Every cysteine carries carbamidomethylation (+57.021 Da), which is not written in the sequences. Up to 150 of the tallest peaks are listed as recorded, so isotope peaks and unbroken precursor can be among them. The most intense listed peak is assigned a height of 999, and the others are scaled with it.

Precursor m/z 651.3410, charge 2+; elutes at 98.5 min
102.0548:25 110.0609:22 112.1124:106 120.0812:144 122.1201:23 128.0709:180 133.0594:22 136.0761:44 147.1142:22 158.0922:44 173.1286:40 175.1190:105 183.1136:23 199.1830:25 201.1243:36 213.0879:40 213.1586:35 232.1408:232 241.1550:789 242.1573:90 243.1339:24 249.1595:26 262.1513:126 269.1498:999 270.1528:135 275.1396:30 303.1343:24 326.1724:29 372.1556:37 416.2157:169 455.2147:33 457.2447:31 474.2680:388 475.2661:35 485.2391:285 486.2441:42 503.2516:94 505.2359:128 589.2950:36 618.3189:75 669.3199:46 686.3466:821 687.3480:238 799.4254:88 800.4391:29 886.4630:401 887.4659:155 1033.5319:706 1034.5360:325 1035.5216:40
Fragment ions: 102.0548 [Imm-E] | 112.1124 [a1] | 120.0812 [Imm-F] | 158.0922 [y1-NH3] | 173.1286 [int SL-CO] | 175.1190 [y1] | 183.1136 [int SL-H2O] | 201.1243 [int SL] | 213.0879 [int PD] | 232.1408 [y2] | 241.1550 [a2] | 242.1573 [a2 13C] | 243.1339 [int LE] | 269.1498 [b2] | 270.1528 [b2 13C] | 326.1724 [int LPD] | 416.2157 [b3] | 455.2147 [int PDLE] | 457.2447 [y4-NH3] | 474.2680 [y4] | 485.2391 [b4-H2O] | 486.2441 [b4-H2O 13C] | 503.2516 [b4] | 589.2950 [y5] | 669.3199 [y6-NH3] | 686.3466 [y6] | 687.3480 [y6 13C] | 799.4254 [y7] | 886.4630 [y8] | 887.4659 [y8 13C] | 1033.5319 [y9] | 1034.5360 [y9 13C]
Match: [+26.0157]-IEFSLPDLEGR
Posterior probability: 0.90
Monoisotopic mass: 1300.6663 Da | Explained intensity: 88% | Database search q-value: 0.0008 | Protein's organism: Homo sapiens | Observed mass: 1300.667 Da | Order not shown by the fragments: I1-E2, L8-E9

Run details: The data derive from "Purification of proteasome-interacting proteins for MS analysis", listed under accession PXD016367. Sample organism: Homo sapiens. The sample: strain: HCT116; material: cells; genotype: PSMD6-EGFP-3xFLAG knock-in (homozygous); treatment: formaldehyde cross-linking 0.2%; extract: anti-FLAG pull-down, FLAG peptide elution. Digestion: trypsin. Precursors were fragmented using HCD; instrument: Q Exactive.